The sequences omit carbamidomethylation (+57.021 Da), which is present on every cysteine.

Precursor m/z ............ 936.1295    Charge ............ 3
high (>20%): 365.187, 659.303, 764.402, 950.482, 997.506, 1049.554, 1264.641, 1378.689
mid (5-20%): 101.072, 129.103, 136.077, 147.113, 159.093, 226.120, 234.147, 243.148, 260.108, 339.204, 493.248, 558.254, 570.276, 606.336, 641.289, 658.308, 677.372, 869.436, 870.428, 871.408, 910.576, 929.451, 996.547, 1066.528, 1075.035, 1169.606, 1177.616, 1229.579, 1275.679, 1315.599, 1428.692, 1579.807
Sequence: NKEGETPLQCASLNSQVWSALQMSK
Match confidence: high, 99%
Elemental formula: C118H192N34O41S2
Monoisotopic mass: 2805.3426 Da
Mass error: +8.6 ppm
Explained intensity: 83%
Cleavages seen: 18 of 24
Protein: Histone-lysine N-methyltransferase EHMT1 (EHMT1, Q9H9B1)
Species: Homo sapiens
Precursor neutral mass: 2805.367 Da
Order not fixed by the main ion series: N1-K2, E3-E5, P7-L8, C10-S12
What each peak is: y8 (950.482), y7 (764.402), b6 (659.303), y9 (1049.554), b9 (997.506), y11 (1264.641), y3 (365.187), y12 (1378.689), y4 (493.248), y6 (677.372), b8 (869.436), y5 (606.336), y10 (1177.616), y2 (234.147), PLQ internal (339.204), QM internal (260.108), b6-H2O (641.289), b5 (558.254), immonium Q (101.072), y1-H2O (129.103), b12²⁺ (658.308), b13 (1428.692), PLQCA internal (570.276), immonium W (159.093), b2-NH3 (226.120), b2 (243.148), b12 (1315.599), y1 (147.113)

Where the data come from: The material is from Homo sapiens. Digestion was done with trypsin. The peptide ions were fragmented by HCD.